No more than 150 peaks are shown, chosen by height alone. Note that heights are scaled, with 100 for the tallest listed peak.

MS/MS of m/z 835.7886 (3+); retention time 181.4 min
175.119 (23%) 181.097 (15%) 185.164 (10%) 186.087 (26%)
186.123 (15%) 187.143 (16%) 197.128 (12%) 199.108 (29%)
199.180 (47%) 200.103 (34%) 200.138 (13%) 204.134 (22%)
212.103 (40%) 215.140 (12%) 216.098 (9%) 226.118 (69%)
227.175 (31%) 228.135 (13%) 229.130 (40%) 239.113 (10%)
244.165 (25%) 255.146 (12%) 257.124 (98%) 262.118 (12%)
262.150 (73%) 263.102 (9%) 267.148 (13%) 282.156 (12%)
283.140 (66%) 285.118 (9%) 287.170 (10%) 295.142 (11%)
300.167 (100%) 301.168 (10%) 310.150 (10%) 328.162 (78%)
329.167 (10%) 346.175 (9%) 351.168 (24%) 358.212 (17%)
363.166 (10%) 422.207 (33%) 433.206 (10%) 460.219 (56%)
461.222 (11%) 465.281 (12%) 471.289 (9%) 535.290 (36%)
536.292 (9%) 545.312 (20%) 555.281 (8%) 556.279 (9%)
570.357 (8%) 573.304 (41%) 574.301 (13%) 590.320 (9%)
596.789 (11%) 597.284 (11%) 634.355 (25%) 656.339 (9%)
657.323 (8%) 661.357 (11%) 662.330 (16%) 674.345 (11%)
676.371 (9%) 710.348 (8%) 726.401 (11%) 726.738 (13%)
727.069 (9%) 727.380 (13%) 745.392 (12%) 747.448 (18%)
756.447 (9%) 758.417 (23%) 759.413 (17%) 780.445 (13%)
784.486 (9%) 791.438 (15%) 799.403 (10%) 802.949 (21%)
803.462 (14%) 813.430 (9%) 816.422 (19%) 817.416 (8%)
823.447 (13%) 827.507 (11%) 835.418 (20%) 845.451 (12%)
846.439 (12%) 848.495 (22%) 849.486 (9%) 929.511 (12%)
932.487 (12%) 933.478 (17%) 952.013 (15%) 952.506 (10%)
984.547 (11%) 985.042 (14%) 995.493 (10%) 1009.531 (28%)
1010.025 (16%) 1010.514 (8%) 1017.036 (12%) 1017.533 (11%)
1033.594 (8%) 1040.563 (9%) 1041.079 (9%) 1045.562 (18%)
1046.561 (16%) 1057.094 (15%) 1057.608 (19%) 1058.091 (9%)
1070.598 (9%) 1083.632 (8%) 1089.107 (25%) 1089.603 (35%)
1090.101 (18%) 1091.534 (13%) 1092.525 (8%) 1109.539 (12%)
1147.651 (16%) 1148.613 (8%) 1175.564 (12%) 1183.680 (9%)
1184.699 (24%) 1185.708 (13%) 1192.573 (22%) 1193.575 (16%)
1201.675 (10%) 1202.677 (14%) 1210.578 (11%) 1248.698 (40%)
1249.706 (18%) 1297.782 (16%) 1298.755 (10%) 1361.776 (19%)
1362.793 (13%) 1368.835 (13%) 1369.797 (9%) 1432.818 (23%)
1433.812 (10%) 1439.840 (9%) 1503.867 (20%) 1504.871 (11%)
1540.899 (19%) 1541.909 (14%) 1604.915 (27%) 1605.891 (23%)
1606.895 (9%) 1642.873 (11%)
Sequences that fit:
1. GAAGAPTFNITAAITNK(+58.01)TIVLAM(+15.99)GK (confidence 35%)
2. other (confidence 65%)
Measured neutral mass: 2504.344 Da
Ion assignments:
300.167	a5+
257.124	b4+
328.162	b5+
226.118	internal GAP
460.219	internal PTFN
573.304	internal PTFNI
229.130	a4+
535.290	y5+
200.103	b3+
422.207	y4+
634.355	y6+
351.168	y3+
1605.891	y15+
848.495	y8+
204.134	y2+
747.448	y7+
358.212	y4-CH4SO+
186.123	y2-H2O+
461.222	internal PTFN M+1
287.170	y3-CH4SO+
239.113	b4-H2O+
363.166	internal TFN
310.150	b5-H2O+
329.167	b5+ M+1
301.168	a5+ M+1
346.175	internal PTF
1606.895	y15+ M+1
471.289	y5-CH4SO+
1041.079	y19++
536.292	y5+ M+1
1369.797	y13-CH4SO+
570.357	y6-CH4SO+

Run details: The sample was taken from Taeniopygia guttata. The sample: run type: fraction series; extract: RIPA buffer protein extract, SDS-PAGE in-gel tryptic digest. Enzymatic digestion was performed using trypsin. Acquisition: HCD on Q Exactive.